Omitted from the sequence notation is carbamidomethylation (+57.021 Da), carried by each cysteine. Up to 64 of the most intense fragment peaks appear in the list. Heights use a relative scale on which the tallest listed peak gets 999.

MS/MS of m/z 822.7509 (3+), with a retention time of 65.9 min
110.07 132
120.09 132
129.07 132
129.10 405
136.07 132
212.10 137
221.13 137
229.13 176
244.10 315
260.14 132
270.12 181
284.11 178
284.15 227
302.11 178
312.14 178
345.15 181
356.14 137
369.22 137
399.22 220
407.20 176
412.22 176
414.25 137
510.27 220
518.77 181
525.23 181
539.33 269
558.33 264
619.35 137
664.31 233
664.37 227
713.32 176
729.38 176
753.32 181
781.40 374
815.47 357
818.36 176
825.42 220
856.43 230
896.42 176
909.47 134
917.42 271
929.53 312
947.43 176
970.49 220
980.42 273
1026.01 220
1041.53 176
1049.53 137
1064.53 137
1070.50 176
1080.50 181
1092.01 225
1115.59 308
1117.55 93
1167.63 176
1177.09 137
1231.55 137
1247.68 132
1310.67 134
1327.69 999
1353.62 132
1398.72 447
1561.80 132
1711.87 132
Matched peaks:
558.33  y5
815.47  y7 +KE
929.53  y8 +N
1115.59  y9 +W
1327.69  y11 +PD
1398.72  y12 +A
1711.87  y15 +NAQ
856.43  y15 2+
970.49  y17 2+ +DL
1092.01  y19 2+ +DQ
1177.09  y21 2+ +GL
399.22  b4
229.13  y2-NH3
1310.67  y11-NH3
1026.01  y18-NH3 2+
Shortlist:
#1 LGLDQDLNAQAPDWNKELQAAR [confident]
Modified residues: none; Theoretical neutral mass: 2465.2299 Da; Error: +0.4 ppm; Intensity explained: 33%; Order not shown by the fragments: G2-L3, D6-L7, N8-Q10, P12-D13, K16-E17, L18-R22

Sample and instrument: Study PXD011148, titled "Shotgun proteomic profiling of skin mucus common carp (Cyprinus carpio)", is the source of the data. This one is from Cyprinus carpio. Recorded for this sample: material: skin mucus; treatment: Ichthyophthirius multifiliis exposure by cohabitation; time: 9 days post-exposure; group: exposed 9 days. Protein cleavage by trypsin. The data come from TripleTOF 5600.